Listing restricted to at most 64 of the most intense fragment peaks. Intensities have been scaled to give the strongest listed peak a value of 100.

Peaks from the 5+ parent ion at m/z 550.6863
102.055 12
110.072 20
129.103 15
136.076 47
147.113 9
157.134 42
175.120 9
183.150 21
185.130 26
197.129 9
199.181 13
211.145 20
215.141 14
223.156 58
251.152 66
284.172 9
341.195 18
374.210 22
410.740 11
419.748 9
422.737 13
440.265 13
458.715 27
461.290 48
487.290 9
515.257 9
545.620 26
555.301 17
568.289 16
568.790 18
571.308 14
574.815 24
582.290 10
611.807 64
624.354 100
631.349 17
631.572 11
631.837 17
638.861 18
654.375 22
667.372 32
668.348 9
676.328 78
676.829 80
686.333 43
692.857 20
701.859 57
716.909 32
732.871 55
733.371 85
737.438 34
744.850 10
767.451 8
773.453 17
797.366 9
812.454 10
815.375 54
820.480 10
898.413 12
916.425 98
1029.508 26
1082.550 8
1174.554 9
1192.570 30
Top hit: PIRPDERDYM(ox)AQINEAKEFVRR 60%; else none of these 40%
Peak identities: {"175.12": "y1", "574.82": "y9^2+", "631.35": "y10^2+", "211.15": "b2", "744.85": "b12^2+", "183.15": "a2", "102.06": "immonium E", "136.08": "immonium Y"}
Probably mixed in: HIPIYLTEDMVGHK [z=3] - y1 147.11, b2 251.15, y2 284.17, y3 341.20, y4 440.27, b4 461.29, b5 624.35, y6 686.33, b6 737.44, y7 815.38, y8 916.43, y9 1029.51, b9 1082.55, y10 1192.57

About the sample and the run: Species of origin: Acididesulfobacillus acetoxydans. Sample details: strain: DSM 29876; material: cells; medium: anoxic basal medium with glycerol and yeast extract; time: mid-exponential phase; treatment: sulfate as electron acceptor (20 mM sulfate). Proteins were subjected to digestion with trypsin. MS2 spectra: HCD, acquired on Orbitrap Exploris 480.